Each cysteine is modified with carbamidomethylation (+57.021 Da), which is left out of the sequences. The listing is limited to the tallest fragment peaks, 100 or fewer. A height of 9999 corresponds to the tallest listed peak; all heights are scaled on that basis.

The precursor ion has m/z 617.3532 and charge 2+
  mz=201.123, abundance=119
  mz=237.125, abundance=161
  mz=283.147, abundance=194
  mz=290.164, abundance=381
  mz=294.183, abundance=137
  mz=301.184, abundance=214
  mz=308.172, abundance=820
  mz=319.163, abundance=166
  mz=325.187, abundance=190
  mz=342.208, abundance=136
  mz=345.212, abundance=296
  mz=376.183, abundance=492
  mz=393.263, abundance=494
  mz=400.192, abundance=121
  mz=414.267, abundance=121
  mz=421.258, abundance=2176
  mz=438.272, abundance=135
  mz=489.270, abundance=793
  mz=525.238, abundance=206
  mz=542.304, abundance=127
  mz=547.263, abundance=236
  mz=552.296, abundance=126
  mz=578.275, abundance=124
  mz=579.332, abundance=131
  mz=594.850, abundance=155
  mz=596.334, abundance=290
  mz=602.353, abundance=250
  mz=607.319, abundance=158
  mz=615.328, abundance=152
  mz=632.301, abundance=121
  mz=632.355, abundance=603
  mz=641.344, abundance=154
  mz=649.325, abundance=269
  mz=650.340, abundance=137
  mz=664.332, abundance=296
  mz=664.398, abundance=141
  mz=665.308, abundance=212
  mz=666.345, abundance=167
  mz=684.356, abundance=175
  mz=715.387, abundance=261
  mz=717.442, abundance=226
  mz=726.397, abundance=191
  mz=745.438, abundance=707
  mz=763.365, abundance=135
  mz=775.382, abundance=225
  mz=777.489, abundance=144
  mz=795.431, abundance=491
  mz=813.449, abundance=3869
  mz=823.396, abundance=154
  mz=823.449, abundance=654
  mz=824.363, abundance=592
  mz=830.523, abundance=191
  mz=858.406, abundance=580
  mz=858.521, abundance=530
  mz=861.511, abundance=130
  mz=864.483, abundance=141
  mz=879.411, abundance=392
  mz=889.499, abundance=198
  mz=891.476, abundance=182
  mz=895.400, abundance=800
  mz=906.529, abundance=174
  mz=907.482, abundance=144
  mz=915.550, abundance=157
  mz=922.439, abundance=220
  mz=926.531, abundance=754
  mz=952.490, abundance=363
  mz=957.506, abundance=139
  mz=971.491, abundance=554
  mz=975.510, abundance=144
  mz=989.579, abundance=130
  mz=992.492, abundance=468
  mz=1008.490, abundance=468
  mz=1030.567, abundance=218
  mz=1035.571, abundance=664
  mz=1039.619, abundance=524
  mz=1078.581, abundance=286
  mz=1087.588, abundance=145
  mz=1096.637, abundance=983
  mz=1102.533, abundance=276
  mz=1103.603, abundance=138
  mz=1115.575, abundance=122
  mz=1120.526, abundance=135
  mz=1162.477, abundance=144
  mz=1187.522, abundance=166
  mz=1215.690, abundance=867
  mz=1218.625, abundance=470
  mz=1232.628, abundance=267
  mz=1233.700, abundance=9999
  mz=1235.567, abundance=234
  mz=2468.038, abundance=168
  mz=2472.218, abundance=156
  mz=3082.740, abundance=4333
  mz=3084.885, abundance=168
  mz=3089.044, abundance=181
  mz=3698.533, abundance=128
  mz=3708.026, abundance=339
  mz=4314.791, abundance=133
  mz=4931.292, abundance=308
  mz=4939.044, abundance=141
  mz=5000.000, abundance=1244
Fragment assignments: 1233.700: parent; 813.449: y8; 421.258: b4; 1096.637: y11; 308.172: b3; 489.270: y5; 926.531: y9; 745.438: b7; 632.355: b6; 858.521: b8; 1039.619: y10; 393.263: a4; 376.183: y4; 795.431: y8-H2O; 290.164: b3-H2O; 602.353: y6; 717.442: a7; 1030.567: b10; 830.523: a8; 325.187: IPN internal; 319.163: y3; 915.550: b9; 615.328: b6-NH3; 1087.588: b11; 438.272: LIPN internal
Sequence: HGLIPNLLGDGK (prob. 0.99)
Molecular formula: C55H92N16O16
Calculated mass: 1232.6877 Da
Precursor mass error: +3.3 ppm
Share of listed intensity explained: 52%
Observed mass: 1232.692 Da
Order not fixed by the main ion series: P5-N6

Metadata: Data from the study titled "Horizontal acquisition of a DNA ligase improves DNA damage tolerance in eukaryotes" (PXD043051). This one is from Adineta vaga. The proteins had been digested by trypsin. Which instrument? timsTOF Pro.